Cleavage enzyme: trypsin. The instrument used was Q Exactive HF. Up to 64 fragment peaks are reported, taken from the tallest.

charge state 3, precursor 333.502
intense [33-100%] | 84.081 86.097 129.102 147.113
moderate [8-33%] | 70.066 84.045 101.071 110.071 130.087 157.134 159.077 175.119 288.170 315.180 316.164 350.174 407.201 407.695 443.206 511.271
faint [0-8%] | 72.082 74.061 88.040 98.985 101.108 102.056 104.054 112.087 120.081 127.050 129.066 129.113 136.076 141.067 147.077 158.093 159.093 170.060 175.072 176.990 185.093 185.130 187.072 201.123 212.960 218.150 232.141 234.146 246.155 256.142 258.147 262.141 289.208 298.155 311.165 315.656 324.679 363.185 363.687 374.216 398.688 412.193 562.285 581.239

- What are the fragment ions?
  74.061 is y1²⁺, 84.045 is immonium E-H2O, 84.081 is immonium K-NH3, 86.097 is immonium L/I, 88.040 is immonium D, 101.071 is immonium Q, 101.108 is immonium K, 102.056 is immonium E, 110.071 is immonium H, 129.102 is y1-H2O, 130.087 is y1-NH3, 141.067 is AS-H2O internal, 147.113 is y1, 157.134 is a2, 159.077 is AS internal, 185.130 is b2, 187.072 is AD internal, 234.146 is y2, 350.174 is y6²⁺, 398.688 is y7-H2O²⁺, 407.695 is y7²⁺, 443.206 is y8²⁺, 562.285 is y5

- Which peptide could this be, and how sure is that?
  LADHEQASK (confidence 99%)

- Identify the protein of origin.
  Nuclear mitotic apparatus protein 1 (NUMA1, A0ABI0P0E9), residues 1557 to 1565.

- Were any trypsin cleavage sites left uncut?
  No, none.

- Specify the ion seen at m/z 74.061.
  The peak at m/z 74.061 is the ion y1²⁺, which here means the last residue (K), charge 2+.

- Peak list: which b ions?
  b2.